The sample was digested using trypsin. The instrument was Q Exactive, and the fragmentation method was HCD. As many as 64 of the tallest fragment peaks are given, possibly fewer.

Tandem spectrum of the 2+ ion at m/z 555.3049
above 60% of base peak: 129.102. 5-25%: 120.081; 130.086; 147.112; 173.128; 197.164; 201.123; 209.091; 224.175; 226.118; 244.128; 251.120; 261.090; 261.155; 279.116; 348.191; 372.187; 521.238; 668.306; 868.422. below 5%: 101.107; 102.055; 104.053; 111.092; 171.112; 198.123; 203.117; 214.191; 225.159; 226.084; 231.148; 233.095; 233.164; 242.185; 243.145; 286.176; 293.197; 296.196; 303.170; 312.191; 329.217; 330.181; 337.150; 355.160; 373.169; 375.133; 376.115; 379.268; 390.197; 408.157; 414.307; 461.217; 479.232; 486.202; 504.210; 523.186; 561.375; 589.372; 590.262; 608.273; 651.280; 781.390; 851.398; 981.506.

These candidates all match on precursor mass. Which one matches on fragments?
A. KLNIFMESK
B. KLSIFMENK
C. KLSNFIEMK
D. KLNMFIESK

Best fit: B
In terms of matched b and y ions, the counts are 4 for A, 11 for B, 6 for C and 4 for D.

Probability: 99%
Fragment ions: {"y(1)": 147.112, "y(2)": 261.155, "y(3)": 390.197, "y(4)": 521.238, "y(5)": 668.306, "y(6)": 781.390, "y(7)": 868.422, "y(8)": 981.506, "b(2)": 242.185, "b(3)": 329.217, "b(5)": 589.372, "y(1)-H2O": 129.102, "y(1)-NH3": 130.086, "y(2)-H2O": 243.145, "y(2)-NH3": 244.128, "y(3)-H2O": 372.187, "y(3)-NH3": 373.169, "y(4)-NH3": 504.210, "y(5)-NH3": 651.280, "y(7)-NH3": 851.398, "b(2)-H2O": 224.175, "b(2)-NH3": 225.159, "b(3)-NH3": 312.191, "a(1)": 101.107, "a(2)": 214.191, "a(5)": 561.375, "SIF-H2O internal": 330.181, "SIF internal": 348.191, "MEN internal": 375.133, "FME internal": 408.157, "SIFM internal": 479.232, "E immonium": 102.055, "M immonium": 104.053, "F immonium": 120.081}